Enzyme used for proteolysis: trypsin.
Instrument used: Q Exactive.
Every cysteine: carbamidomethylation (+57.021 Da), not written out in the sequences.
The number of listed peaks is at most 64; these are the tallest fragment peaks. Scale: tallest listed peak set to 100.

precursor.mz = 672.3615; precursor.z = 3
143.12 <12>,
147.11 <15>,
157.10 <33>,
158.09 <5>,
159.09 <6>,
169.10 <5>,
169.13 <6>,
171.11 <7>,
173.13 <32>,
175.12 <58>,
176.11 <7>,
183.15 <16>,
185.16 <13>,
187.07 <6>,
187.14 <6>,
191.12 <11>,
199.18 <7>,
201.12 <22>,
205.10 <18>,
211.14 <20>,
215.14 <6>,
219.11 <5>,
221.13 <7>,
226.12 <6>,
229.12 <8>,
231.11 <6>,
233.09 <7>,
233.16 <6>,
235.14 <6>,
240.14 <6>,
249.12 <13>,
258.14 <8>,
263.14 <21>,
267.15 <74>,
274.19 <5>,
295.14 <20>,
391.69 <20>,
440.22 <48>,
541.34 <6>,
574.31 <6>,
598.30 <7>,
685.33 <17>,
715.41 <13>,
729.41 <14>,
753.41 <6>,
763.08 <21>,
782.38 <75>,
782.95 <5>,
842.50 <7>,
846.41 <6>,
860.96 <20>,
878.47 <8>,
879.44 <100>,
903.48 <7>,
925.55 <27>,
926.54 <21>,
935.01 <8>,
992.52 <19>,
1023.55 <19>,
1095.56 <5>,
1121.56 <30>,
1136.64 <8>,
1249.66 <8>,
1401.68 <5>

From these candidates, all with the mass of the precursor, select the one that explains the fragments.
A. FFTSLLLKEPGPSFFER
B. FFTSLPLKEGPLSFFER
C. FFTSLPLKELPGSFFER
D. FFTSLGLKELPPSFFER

D

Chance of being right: 99%
Annotation: 175.12: y1 | 226.12: y3 2+ | 598.30: y4 | 685.33: y5 | 782.38: y6 | 391.69: y6 2+ | 879.44: y7 | 440.22: y7 2+ | 992.52: y8 | 1121.56: y9 | 1249.66: y10 | 860.96: y15 2+ | 295.14: b2 | 1023.55: b9 | 1136.64: b10 | 158.09: y1-NH3 | 267.15: a2 | 143.12: internal LG-CO | 171.11: internal LG | 173.13: internal SL-CO | 183.15: internal LP-CO | 201.12: internal SL | 211.14: internal LP | 221.13: internal FT-CO | 231.11: internal FT-H2O | 240.14: internal KE-H2O | 249.12: internal FT | 258.14: internal KE